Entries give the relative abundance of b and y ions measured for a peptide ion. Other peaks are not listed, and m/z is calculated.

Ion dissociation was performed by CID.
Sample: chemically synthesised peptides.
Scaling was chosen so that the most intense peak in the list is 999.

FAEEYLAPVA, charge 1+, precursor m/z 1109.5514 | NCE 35
1020.504, 230 b9
921.435, 20 b8
824.383, 999 b7
753.345, 130 b6
640.261, 20 b5
633.361, 10 y6
477.198, 20 b4

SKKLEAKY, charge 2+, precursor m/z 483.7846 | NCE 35
785.488, 110 b7
751.435, 519 y6
657.393, 100 b6
623.340, 170 y5
586.356, 140 b5
510.256, 50 y4
457.313, 180 b4
440.269, 140 y7^2
393.248, 999 b7^2
381.213, 250 y3
376.221, 170 y6^2
344.229, 40 b3
329.200, 20 b6^2
312.174, 110 y5^2
310.176, 110 y2
293.682, 20 b5^2
216.134, 90 b2
182.081, 360 y1

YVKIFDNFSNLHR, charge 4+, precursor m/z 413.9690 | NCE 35
766.413, 20 b6
651.386, 10 b5
631.817, 80 y10^2
626.337, 40 y5
614.803, 20 b10^2
575.275, 50 y9^2
539.305, 40 y4
514.266, 20 b8^2
504.318, 40 b4
501.741, 130 y8^2
497.269, 450 y12^3
493.586, 50 b12^3
464.246, 999 y11^3
444.228, 110 y7^2
440.732, 20 b7^2
425.262, 30 y3
391.234, 50 b3
387.206, 180 y6^2
383.710, 100 b6^2
334.830, 10 y8^3
326.197, 10 b5^2
313.672, 90 y5^2
312.178, 130 y2
296.488, 10 y7^3
270.156, 20 y4^2
263.139, 100 b2
213.135, 30 y3^2
175.119, 20 y1

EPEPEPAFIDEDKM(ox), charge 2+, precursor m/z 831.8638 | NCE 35
1497.674, 10 b13
1369.579, 20 b12
1307.582, 110 y11
1254.552, 10 b11
1210.530, 20 y10
1125.510, 20 b10
1081.487, 999 y9
1010.483, 30 b9
984.434, 30 y8
913.397, 300 y7
897.399, 20 b8
767.343, 150 y13^2
766.329, 509 y6
750.330, 10 b7
749.341, 30 b13^2
718.816, 110 y12^2
654.295, 629 y11^2
653.245, 579 y5
605.768, 20 y10^2
582.241, 20 b5
541.247, 40 y9^2
538.218, 70 y4
453.198, 10 b4
409.175, 50 y3
356.145, 60 b3
294.148, 30 y2

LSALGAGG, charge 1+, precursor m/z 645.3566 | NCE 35
570.325, 430 b7
532.273, 220 y7
513.303, 999 b6
445.241, 280 y6
442.266, 190 b5
385.245, 390 b4
374.203, 290 y5
272.160, 100 b3
261.119, 50 y4
204.098, 20 y3

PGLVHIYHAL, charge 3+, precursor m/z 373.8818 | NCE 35
780.440, 60 b7
753.404, 20 y6
617.377, 100 b6
616.345, 240 y5
511.793, 689 y9^2
504.293, 759 b5
503.261, 939 y4
494.772, 589 b9^2
483.282, 60 y8^2
459.253, 999 b8^2
426.740, 60 y7^2
377.206, 20 y6^2
367.234, 90 b4
340.198, 90 y3
308.676, 200 y5^2
268.166, 90 b3
252.650, 350 b5^2
203.139, 160 y2
170.603, 30 y3^2
155.081, 30 b2
132.102, 100 y1

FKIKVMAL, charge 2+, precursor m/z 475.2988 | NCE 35
818.496, 170 b7
802.522, 20 y7
747.459, 160 b6
674.427, 999 y6
616.418, 60 b5
561.343, 200 y5
517.350, 50 b4
433.248, 30 y4
409.751, 350 b7^2
401.765, 110 y7^2
389.255, 110 b3
374.233, 20 b6^2
334.180, 30 y3
276.171, 350 b2
259.178, 20 b4^2
203.139, 130 y2

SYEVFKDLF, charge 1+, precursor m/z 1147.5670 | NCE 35
982.488, 999 b8
897.472, 30 y7
869.404, 450 b7
768.429, 70 y6
754.377, 60 b6
669.361, 140 y5
626.282, 110 b5
522.292, 110 y4
479.214, 70 b4
380.145, 60 b3

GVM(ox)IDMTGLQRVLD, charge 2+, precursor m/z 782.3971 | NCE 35
1317.665, 40 b12
1260.662, 10 y11
1218.597, 20 b11
1147.578, 10 y10
1062.496, 20 b10
1032.551, 20 y9
934.437, 20 b9
901.510, 20 y8
821.353, 10 b8
800.462, 40 y7
764.332, 310 b7
753.886, 999 y13^2
743.441, 90 y6
715.878, 370 b13^2
704.352, 60 y12^2
663.284, 20 b6
659.336, 180 b12^2
630.834, 30 y11^2
630.357, 50 y5
609.802, 60 b11^2
532.244, 10 b5
502.298, 30 y4
451.259, 10 y8^2
247.129, 20 y2

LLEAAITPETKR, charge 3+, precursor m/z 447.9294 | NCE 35
630.357, 10 y5
614.848, 60 y11^2
558.306, 999 y10^2
493.785, 130 y9^2
458.267, 50 y8^2
427.255, 10 b4
422.748, 30 y7^2
366.206, 30 y6^2
356.218, 20 b3
315.682, 20 y5^2
227.175, 100 b2

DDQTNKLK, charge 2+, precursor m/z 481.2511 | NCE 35
815.389, 322 b7
731.441, 81 y6
702.305, 81 b6
603.382, 354 y5
574.210, 64 b5
502.335, 145 y4
460.167, 226 b4
423.738, 999 y7^2
408.198, 48 b7^2
388.292, 48 y3
366.224, 370 y6^2
359.120, 97 b3
260.197, 129 y2
231.061, 97 b2
147.113, 97 y1

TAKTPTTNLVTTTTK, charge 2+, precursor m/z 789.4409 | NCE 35
1277.695, 300 y12
1229.674, 10 b12
1176.647, 999 y11
1128.626, 10 b11
1079.594, 20 y10
1027.578, 30 b10
978.547, 30 y9
928.510, 10 b9
877.499, 30 y8
763.456, 40 y7
738.917, 30 y14^2
703.398, 200 y13^2
650.372, 30 y6
639.351, 40 y12^2
588.827, 20 y11^2
551.304, 70 y5
450.256, 20 y4
402.235, 270 b4
349.208, 10 y3
301.187, 90 b3